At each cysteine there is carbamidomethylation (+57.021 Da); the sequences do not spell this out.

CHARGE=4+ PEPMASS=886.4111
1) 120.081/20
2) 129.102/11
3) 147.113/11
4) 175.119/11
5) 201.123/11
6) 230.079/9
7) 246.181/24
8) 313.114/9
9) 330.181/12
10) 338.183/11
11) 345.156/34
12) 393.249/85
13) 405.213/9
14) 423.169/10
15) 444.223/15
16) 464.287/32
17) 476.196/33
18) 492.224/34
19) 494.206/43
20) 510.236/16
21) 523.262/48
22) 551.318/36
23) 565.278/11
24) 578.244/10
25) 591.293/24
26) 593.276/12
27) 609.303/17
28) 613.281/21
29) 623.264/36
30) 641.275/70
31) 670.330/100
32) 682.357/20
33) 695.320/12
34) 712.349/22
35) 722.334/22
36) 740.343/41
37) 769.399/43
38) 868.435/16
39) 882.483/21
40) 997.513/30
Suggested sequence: ISFYM(+15.99)TNYGEEGTHVGSAAALDNTDLVFGQYR
Reliability: 0.90
Mods: oxidation on M5
Formula: C156H228N40O53S
Theoretical neutral mass: 3541.6096 Da
Precursor error: +1.6 ppm
Matched intensity: 31%
Backbone bonds with an ion: 9 of 31
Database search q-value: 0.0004
Protein: 2-oxoisovalerate dehydrogenase subunit alpha, mitochondrial (BCKDHA, P12694)
Protein's organism: Homo sapiens
Measured neutral mass: 3541.615 Da
Order taken from the database: I1-S2, F3-G12, T13-T24, G29-Q30
Interpreted peaks: 120.081 (immonium F) | 175.119 (y1) | 201.123 (b2) | 330.181 (b3-H2O) | 338.183 (y2) | 523.262 (y4) | 670.330 (y5) | 712.349 (y20³⁺) | 769.399 (y6) | 882.483 (y7) | 997.513 (y8)

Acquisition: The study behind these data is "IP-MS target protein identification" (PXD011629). Sample conditions: material: SDS-PAGE gel band of immunoprecipitate; treatment: immunoprecipitation with monoclonal antibody; extract: antibody pull-down, in-gel digest. enzyme=trypsin. Fragmentation type: HCD.